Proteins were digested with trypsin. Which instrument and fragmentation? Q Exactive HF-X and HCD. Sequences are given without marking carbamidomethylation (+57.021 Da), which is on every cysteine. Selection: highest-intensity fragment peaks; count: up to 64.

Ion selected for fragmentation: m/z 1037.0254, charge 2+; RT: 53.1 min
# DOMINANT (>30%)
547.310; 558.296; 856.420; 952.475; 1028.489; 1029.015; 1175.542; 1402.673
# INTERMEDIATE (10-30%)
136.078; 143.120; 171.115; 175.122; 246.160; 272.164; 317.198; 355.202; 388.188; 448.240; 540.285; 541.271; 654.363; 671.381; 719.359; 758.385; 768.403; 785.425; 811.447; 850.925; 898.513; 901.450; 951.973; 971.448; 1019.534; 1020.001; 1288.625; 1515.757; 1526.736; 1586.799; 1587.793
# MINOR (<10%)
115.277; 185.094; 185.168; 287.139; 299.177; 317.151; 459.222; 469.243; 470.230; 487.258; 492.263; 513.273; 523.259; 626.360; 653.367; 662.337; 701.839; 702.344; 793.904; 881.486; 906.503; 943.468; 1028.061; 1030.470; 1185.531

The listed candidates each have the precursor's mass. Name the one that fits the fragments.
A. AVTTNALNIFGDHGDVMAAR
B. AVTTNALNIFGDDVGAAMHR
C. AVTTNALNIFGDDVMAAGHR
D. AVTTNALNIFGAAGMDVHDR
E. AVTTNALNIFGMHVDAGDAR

Selected: A, AVTTNALNIFGDHGDVMAAR.

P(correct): 99%
Ion assignments: [(1175.542, "y11"), (856.420, "y8"), (1402.673, "y13"), (547.310, "y5"), (558.296, "b6"), (952.475, "y18^2 iso1"), (719.359, "y7"), (1288.625, "y12"), (1515.757, "y14"), (175.122, "y1"), (898.513, "b9"), (951.973, "y18^2"), (448.240, "y4"), (355.202, "b4-H2O"), (317.198, "y3"), (171.115, "b2"), (540.285, "b6-H2O"), (388.188, "internal TTNA"), (143.120, "a2"), (971.448, "y9"), (901.450, "y17^2"), (541.271, "b6-NH3"), (272.164, "b3"), (671.381, "b7"), (246.160, "y2"), (785.425, "b8"), (1587.793, "y15 iso1"), (758.385, "y14^2"), (768.403, "b8-NH3"), (1526.736, "b15"), (1586.799, "y15"), (850.925, "y16^2"), (793.904, "y15^2"), (702.344, "y13^2 iso1"), (701.839, "y13^2"), (469.243, "b5-H2O"), (287.139, "internal TNA"), (487.258, "b5"), (943.468, "y18-NH3^2"), (881.486, "b9-NH3"), (299.177, "internal NAL"), (470.230, "b5-NH3"), (653.367, "b7-H2O"), (317.151, "internal TTN"), (662.337, "y6")]